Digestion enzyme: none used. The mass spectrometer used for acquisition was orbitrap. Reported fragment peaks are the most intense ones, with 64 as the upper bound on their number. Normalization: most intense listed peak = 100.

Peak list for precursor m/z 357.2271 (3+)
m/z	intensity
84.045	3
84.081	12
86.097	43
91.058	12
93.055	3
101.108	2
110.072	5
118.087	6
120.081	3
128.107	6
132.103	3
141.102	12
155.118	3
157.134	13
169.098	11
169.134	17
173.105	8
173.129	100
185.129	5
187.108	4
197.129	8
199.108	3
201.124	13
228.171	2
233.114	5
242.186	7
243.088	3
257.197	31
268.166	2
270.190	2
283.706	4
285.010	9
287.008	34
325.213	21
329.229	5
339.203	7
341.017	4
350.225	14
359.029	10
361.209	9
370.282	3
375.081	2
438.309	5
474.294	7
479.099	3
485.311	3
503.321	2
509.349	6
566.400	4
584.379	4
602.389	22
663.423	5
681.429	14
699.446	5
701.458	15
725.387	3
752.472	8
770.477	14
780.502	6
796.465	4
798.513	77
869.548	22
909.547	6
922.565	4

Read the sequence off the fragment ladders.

The precursor is at m/z 357.2271, its charge is 3+, and its neutral mass is 1068.659 Da.

Take water plus a proton (19.018) as the start and read the y series from the C-terminus:
y1 118.087: +99.069 = V
y2 233.114: +115.027 = D
y3 361.209: +128.095 = K
y4 474.294: +113.085 = L/I
y5 602.389: +128.095 = K
y6 701.458: +99.069 = V
y7 798.513: +97.055 = P
y8 869.548: +71.035 = A
Last y ion to whole peptide (MH+): 200.12 = a gap that could be L/I + S, or T + V

Together the steps give [gap 200.12]APVKLKDV, with each open stretch written as its mass. L stands for leucine or isoleucine, which have the same mass.

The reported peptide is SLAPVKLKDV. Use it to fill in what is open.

The gap of 200.12 is SL, calculated 200.116.
The whole peptide comes to 1068.654 Da, against 1068.659 measured.

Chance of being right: 99%
Annotated peaks: 173.129 (a2), 798.513 (y7), 86.097 (immonium L/I), 869.548 (y8), 602.389 (y5), 169.134 (internal PV-CO), 701.458 (y6), 681.429 (internal PVKLKD), 157.134 (internal LA-CO), 201.124 (b2), 141.102 (internal AP-CO), 84.081 (immonium K-NH3), 169.098 (internal AP), 361.209 (y3), 197.129 (internal PV), 242.186 (internal KL), 474.294 (y4), 780.502 (y7-H2O), 118.087 (y1), 185.129 (internal LA), 233.114 (y2), 438.309 (internal PVKL), 584.379 (y5-H2O), 566.400 (internal PVKLK), 370.282 (internal KLK), 485.311 (internal KLKD), 101.108 (immonium K), 268.166 (internal APV), 228.171 (internal VK)